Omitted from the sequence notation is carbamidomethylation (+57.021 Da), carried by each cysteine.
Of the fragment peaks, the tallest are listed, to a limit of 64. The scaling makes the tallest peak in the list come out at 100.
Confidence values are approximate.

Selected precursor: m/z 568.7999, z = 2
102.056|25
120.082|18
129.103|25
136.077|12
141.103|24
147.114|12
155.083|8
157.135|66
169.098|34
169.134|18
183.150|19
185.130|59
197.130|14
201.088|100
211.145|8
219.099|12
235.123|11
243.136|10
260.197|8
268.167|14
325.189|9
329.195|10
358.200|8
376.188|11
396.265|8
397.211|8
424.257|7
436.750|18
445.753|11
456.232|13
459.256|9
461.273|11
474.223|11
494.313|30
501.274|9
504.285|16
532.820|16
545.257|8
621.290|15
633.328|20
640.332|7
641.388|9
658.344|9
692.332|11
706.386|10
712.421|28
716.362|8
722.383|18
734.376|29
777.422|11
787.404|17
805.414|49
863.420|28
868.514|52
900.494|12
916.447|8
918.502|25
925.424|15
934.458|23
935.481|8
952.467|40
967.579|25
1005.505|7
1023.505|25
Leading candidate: IATEKDFLEA
P(correct): 99%
Close rivals: none
Mods: none
Calculated monoisotopic mass: 1135.5761 Da
Explained intensity: 48%
Backbone bonds with an ion: 6 of 9
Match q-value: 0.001
Neutral mass: 1135.585 Da
Cleavage: one end was not made by the enzyme
Order not fixed by the main ion series: T3-E4, K5-D6, E9-A10
Marked peaks:
201.088 y_2-18
157.135 a_2
185.130 b_2
805.414 b_7
952.467 y_8
918.502 b_8
102.056 imm(E)
1023.505 y_9
934.458 y_8-18
722.383 y_6
120.082 imm(F)
787.404 b_7-18
504.285 int. KDFL
268.167 b_3-18
219.099 y_2
900.494 b_8-18
474.223 int. TEKD
777.422 a_7
376.188 int. DFL
243.136 int. LE
658.344 b_6
397.211 b_4-18
640.332 b_6-18

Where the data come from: Experimental condition: run type: standard; material: synthetic tryptic peptide pool. Instrument and fragmentation method: Orbitrap Fusion ETD, HCD. Origin: chemical peptide synthesis.